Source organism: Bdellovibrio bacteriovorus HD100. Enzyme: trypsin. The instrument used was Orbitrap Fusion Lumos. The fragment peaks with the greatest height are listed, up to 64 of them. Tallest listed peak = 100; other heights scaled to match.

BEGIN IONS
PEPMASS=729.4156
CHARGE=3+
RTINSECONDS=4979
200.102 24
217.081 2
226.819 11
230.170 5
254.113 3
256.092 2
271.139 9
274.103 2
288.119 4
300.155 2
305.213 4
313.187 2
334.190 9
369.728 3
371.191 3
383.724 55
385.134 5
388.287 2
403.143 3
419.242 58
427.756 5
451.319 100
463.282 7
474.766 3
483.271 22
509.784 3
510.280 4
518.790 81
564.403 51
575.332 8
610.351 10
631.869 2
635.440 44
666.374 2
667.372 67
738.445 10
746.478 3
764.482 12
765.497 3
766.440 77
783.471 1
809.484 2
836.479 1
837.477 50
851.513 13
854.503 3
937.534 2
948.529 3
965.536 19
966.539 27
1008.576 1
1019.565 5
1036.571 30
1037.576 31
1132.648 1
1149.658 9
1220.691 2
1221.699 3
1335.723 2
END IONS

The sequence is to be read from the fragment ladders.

From precursor m/z 729.4156 and charge 3+, the neutral mass comes to 2185.225 Da.

y series from the C-terminal end, starting value H2O + H+ (19.018):
y1 451.319: +432.301 = K(+304.21)
y2 564.403: +113.084 = L/I
y3 635.440: +71.037 = A
y4 764.482: +129.042 = E
y5 851.513: +87.031 = S
y6 966.539: +115.026 = D
y7 1037.576: +71.037 = A
y9 1221.699: +184.123 = possibly A + L/I
Whole peptide (MH+) minus the last y ion: 964.53 = residues left unassigned

Take a proton (1.007) as the start and read the b series from the N-terminus:
b2 463.282: +462.275 = possibly A + S, or G + T, after taking off the terminal +304.21
b3 610.351: +147.069 = F
b4 667.372: +57.021 = G
b5 766.440: +99.068 = V
b6 837.477: +71.037 = A
b7 965.536: +128.059 = Q
b8 1036.571: +71.035 = A
b9 1149.658: +113.087 = L/I
b10 1220.691: +71.033 = A
b11 1335.723: +115.032 = D

Combined: <gap 462.275>FGVAQALADSEALK(+304.21). These steps give only the mass of each gap. L is written for L/I.

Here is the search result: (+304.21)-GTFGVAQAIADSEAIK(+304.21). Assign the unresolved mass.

462.275: (+304.21)-GT, 462.276 by calculation
Peptide mass: 2185.224 Da (calculated).

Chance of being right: 99%
Assignments: 200.102: int. AQ | 217.081: int. SE | 256.092: int. ADS-H2O | 271.139: int. AQA | 274.103: int. ADS | 288.119: int. SEA | 300.155: int. IAD | 305.213: intact tag | 313.187: int. QAI | 371.191: int. AIAD | 403.143: int. ADSE | 451.319: y1 | 463.282: b2 | 474.766: y6-H2O^2+ | 564.403: y2 | 610.351: b3 | 635.440: y3 | 666.374: y10-H2O^2+ | 667.372: b4 | 738.445: a5 | 746.478: y4-H2O | 764.482: y4 | 766.440: b5 | 809.484: a6 | 837.477: b6 | 851.513: y5 | 937.534: a7 | 965.536: b7 | 966.539: y6 | 1008.576: a8 | 1036.571: b8 | 1037.576: y7 | 1149.658: b9 | 1220.691: b10 | 1221.699: y9 | 1335.723: b11